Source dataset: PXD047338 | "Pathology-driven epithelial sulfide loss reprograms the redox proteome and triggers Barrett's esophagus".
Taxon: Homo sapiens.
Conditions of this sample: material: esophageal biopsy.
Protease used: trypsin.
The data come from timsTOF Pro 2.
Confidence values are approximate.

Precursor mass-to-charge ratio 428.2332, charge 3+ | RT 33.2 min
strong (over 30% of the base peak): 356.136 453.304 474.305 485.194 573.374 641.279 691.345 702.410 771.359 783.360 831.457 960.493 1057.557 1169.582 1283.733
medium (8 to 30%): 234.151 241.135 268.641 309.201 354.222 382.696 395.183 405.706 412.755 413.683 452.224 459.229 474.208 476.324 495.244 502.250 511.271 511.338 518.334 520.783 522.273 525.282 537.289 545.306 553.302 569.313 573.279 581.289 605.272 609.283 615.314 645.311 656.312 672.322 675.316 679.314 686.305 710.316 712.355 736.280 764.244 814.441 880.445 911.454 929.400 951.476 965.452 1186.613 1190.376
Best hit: PKPEEEVAQKK
Certainty: firm, 99%
Calculated monoisotopic mass: 1281.6929 Da
Precursor mass error: -11.8 ppm
Matched intensity: 24%
Backbone bonds with an ion: 7 of 10
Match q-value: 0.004
Source protein: Large ribosomal subunit protein uL22 (RPL17, P18621)
Taxon: Homo sapiens
Observed mass: 1281.678 Da
Peak identities: 474.31 [y4+], 553.30 [a5+], 573.37 [y5+], 581.29 [b5+], 702.41 [y6+], 814.44 [y7-NH3+], 831.46 [y7+], 880.45 [b8+], 960.49 [y8+], 1057.56 [y9+]